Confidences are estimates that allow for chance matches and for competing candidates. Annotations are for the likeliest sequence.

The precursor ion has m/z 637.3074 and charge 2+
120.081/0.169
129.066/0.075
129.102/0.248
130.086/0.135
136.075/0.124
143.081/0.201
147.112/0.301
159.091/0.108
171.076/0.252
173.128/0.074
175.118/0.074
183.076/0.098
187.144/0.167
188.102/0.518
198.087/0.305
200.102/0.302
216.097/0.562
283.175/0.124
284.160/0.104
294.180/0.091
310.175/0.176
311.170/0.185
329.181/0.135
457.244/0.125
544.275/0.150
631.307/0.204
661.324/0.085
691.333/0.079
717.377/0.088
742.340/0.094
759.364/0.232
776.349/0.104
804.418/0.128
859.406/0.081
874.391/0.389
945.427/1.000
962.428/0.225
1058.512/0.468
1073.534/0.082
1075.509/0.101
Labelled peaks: {"147.112": "y1 +K", "310.175": "y2 +Y", "457.244": "y3 +F", "544.275": "y4 +S", "631.307": "y5 +S", "759.364": "y6 +Q", "874.391": "y7 +D", "945.427": "y8 +A", "1058.512": "y9 +L", "216.097": "b2 +NT", "329.181": "b3 +L", "129.102": "y1-H2O", "130.086": "y1-NH3", "742.340": "y6-NH3", "198.087": "b2-H2O", "311.170": "b3-H2O", "188.102": "a2", "120.081": "immonium F", "136.075": "immonium Y"}
Peptide: NTLADQSSFYK
ID confidence: near certain
Modifications: none; Formula: C56H84N14O20; Theoretical neutral mass: 1272.5986 Da; Error: +1.3 ppm; Matched intensity: 68%; Bonds covered: 9 of 10; Source protein: Uncharacterized protein LOC116294391 (LOC116294391, A0A6P8HNA2); Precursor neutral mass: 1272.600 Da; Residues whose order the peaks leave open: N1-T2

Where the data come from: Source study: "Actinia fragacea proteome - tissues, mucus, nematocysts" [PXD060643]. Source species: Actinia fragacea. Sample details: material: nematocysts; extract: SDT buffer protein extract, trypsin digest. Enzymatic digestion was performed using trypsin. Spectra from Q Exactive HF.